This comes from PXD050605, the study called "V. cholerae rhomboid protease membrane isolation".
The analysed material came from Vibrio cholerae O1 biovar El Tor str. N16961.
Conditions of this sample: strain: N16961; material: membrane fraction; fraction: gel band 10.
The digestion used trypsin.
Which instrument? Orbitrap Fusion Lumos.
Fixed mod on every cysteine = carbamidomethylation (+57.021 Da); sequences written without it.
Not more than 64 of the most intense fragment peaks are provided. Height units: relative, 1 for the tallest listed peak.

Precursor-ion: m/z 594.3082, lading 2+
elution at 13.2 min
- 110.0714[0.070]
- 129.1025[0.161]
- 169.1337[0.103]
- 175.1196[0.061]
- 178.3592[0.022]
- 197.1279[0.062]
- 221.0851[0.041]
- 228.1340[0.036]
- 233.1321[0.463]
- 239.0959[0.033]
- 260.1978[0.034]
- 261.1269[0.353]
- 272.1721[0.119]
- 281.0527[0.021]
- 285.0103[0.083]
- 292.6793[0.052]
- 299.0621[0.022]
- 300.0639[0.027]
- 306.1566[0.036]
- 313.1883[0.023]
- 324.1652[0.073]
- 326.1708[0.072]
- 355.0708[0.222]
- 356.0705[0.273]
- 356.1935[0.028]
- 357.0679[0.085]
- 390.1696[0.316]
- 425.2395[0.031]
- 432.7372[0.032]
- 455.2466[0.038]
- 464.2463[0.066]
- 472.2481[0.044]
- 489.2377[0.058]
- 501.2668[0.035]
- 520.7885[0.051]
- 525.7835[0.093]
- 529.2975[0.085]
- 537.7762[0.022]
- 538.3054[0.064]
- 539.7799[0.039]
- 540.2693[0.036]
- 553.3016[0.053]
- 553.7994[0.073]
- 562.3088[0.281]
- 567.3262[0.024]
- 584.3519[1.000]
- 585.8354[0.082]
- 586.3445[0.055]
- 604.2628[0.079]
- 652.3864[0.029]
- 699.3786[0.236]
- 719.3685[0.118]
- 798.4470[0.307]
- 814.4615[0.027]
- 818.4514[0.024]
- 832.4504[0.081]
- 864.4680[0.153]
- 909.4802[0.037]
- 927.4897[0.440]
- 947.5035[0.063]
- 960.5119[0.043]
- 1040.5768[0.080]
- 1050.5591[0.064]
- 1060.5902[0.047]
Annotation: 175.12 = y1 | 272.17 = y2 | 584.35 = y5 | 292.68 = y5^2 | 699.38 = y6 | 798.45 = y7 | 927.49 = y8 | 464.25 = y8^2 | 1040.58 = y9 | 520.79 = y9^2 | 261.13 = b2 | 390.17 = b3 | 489.24 = b4 | 604.26 = b5 | 567.33 = y5-NH3 | 909.48 = y8-H2O | 455.25 = y8-H2O^2 | 197.13 = b2-CH4SO | 326.17 = b3-CH4SO | 425.24 = b4-CH4SO | 540.27 = b5-CH4SO | 233.13 = a2 | 562.31 = precursor-CH4SO^2 | 313.19 = int. PSK
Suggested sequence: M(+15.99)LEVDPSKPR
Posterior probability: 99%
Intensity explained: 61%
Backbone bonds with an ion: 7 of 9
Taxon: Vibrio cholerae